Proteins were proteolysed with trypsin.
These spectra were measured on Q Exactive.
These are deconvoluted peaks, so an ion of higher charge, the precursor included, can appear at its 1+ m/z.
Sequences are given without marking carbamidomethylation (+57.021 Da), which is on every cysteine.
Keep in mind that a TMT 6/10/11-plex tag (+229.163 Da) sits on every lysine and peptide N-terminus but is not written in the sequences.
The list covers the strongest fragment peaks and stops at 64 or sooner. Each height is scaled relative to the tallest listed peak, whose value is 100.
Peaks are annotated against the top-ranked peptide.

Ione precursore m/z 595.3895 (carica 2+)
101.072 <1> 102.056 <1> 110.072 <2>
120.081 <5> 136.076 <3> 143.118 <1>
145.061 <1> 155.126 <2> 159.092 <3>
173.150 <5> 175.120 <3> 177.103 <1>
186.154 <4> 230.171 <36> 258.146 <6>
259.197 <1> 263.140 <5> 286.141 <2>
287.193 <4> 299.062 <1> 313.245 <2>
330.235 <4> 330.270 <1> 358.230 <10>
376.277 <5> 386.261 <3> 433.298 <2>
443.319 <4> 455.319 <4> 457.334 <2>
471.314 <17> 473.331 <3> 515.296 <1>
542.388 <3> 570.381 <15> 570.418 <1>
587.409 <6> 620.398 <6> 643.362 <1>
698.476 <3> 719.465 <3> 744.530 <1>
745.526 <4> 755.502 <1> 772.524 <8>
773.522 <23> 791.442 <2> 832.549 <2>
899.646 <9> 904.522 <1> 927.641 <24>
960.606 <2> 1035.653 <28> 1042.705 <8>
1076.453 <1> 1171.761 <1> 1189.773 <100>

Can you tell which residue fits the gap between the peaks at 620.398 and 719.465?
Gap: 99.067 | Match: valine (V) | Residue mass: 99.068

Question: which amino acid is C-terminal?
Phenylalanine, written F.

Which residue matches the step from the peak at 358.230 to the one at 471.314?
With a residue mass of 113.084, leucine or isoleucine (L/I) matches the gap of 113.084.

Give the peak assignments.
120.081 F immonium
230.171 intact tag
259.197 a_1+
263.140 y_2+
287.193 b_1+
330.235 a_2+
358.230 b_2+
443.319 a_3+
455.319 b_5-H2O++
471.314 b_3+
542.388 a_4+
570.381 b_4+
570.418 internal-LVK
620.398 y_3+
719.465 y_4+
832.549 y_5+
899.646 a_5+
927.641 b_5+
1189.773 precursor+

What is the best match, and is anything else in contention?
* GALVKPF [0.95]

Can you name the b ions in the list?
b1, b2, b3, b4 and b5.